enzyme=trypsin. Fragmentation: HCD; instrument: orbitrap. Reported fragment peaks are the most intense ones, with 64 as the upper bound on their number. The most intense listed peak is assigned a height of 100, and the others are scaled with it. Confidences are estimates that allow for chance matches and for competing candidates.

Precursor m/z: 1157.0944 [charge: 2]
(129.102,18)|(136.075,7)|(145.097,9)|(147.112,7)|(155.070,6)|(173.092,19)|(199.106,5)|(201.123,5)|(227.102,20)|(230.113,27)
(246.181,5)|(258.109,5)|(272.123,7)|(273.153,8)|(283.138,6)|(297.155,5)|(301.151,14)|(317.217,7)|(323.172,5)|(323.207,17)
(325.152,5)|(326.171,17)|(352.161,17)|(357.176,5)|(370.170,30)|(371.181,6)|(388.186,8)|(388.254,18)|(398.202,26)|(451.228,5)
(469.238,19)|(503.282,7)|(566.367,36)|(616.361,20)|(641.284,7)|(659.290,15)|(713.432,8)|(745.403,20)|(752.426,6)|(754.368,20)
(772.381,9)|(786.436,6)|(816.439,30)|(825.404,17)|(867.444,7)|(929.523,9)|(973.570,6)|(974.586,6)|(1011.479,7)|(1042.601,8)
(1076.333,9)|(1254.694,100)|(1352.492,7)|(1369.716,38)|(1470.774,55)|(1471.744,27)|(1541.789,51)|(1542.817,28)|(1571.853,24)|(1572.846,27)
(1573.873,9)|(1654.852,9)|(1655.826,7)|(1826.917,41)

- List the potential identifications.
  TAGASVGDLATDPDLIAEIDAAVK - very high

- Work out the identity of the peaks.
  1254.69 y12, 1470.77 y14, 1541.79 y15, 1826.92 y18, 1369.72 y13, 370.17 b5-H2O, 816.44 y8, 230.11 b3, 745.40 y7, 616.36 y6, 754.37 b9-H2O, 469.24 b6-H2O, 173.09 b2, 388.25 y4, 129.10 y1-H2O, 825.40 b10-H2O, 326.17 internal PDL, 659.29 b8, 301.15 b4, 145.10 a2, 772.38 b9, 929.52 y9, 388.19 b5, 1042.60 y10, 273.15 a4, 147.11 y1, 317.22 y3, 272.12 internal VGD, 641.28 b8-H2O, 503.28 y5, 283.14 b4-H2O, 357.18 internal GDLA, 258.11 internal DAA, 246.18 y2